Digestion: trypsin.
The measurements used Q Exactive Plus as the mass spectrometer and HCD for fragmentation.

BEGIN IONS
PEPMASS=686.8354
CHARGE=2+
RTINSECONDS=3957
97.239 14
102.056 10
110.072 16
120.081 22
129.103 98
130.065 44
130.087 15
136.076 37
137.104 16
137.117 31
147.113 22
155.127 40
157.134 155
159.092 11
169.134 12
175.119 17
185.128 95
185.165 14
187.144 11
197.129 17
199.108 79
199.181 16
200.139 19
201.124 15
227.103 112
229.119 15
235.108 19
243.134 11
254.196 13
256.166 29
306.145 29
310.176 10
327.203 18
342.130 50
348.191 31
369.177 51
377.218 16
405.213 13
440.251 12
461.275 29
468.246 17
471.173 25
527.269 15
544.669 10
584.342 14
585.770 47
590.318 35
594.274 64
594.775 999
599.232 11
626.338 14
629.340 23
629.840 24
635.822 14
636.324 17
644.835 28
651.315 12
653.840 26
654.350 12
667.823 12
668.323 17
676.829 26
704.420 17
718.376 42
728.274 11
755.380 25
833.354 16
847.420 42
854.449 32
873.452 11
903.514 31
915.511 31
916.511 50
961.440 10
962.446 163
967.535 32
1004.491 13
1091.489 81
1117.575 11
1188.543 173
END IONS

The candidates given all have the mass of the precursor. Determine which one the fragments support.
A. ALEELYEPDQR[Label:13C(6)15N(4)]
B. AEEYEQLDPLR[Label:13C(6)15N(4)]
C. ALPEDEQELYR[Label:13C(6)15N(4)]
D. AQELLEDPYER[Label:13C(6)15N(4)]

The answer is ALPEDEQELYR[Label:13C(6)15N(4)], option C.

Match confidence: very high, 99%
Fragment annotation: 102.056 immonium E, 136.076 immonium Y, 157.134 a2, 185.128 b2, 199.108 int PE-28, 227.103 int PE, 243.134 int EL, 342.130 int PED, 348.191 y2, 461.275 y3, 471.173 int PEDE, 585.770 y9-18(2+), 590.318 y4, 594.775 y9(2+), 599.232 int PEDEQ, 651.315 y10(2+), 718.376 y5, 728.274 int PEDEQE, 847.420 y6, 962.446 y7, 1091.489 y8, 1188.543 b10